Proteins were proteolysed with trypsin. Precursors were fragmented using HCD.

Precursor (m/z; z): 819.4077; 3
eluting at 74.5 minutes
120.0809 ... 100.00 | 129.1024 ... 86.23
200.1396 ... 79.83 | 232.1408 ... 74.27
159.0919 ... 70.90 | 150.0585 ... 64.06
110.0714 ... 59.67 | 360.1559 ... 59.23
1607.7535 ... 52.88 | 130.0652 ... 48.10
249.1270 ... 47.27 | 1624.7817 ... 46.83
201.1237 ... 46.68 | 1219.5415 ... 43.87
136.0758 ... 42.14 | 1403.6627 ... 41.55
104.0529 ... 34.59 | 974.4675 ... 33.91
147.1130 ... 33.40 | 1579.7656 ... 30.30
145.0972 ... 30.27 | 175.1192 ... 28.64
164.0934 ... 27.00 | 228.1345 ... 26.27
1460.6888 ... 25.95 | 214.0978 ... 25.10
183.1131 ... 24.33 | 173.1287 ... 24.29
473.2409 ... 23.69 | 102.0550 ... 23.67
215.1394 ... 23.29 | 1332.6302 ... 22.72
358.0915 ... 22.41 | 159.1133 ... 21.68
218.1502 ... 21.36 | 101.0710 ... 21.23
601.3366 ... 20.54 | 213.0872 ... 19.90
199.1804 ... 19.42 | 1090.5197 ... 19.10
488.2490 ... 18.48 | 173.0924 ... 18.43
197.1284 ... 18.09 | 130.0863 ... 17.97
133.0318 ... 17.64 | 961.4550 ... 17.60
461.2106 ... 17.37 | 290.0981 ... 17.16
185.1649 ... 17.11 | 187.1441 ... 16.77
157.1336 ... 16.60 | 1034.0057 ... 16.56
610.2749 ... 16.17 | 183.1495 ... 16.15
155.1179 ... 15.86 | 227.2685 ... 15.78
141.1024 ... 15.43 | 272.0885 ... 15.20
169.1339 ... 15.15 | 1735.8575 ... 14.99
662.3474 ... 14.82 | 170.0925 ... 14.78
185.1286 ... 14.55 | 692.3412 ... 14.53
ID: NMFIRPSDEELAGFKPDFIVM (0.99)
Elemental formula: C112H170N26O32S2 | Theoretical neutral mass: 2455.1916 Da | Mass error: +3.9 ppm | Matched intensity: 35% | Bonds covered: 11 of 20 | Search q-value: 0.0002 | Observed mass: 2455.201 Da
Assigned peaks:
102.06,immonium E
104.05,immonium M
120.08,immonium F
150.06,y(1)
249.13,y(2)
360.16,int PDF
473.24,int PDFI
488.25,int FKPD
610.27,b(10)(2+)
662.35,b(5)
961.46,b(8)
974.47,b(17)(2+)
1219.54,b(10)
1332.63,b(11)
1403.66,b(12)
1460.69,b(13)
1579.77,a(14)
1607.75,b(14)
1735.86,b(15)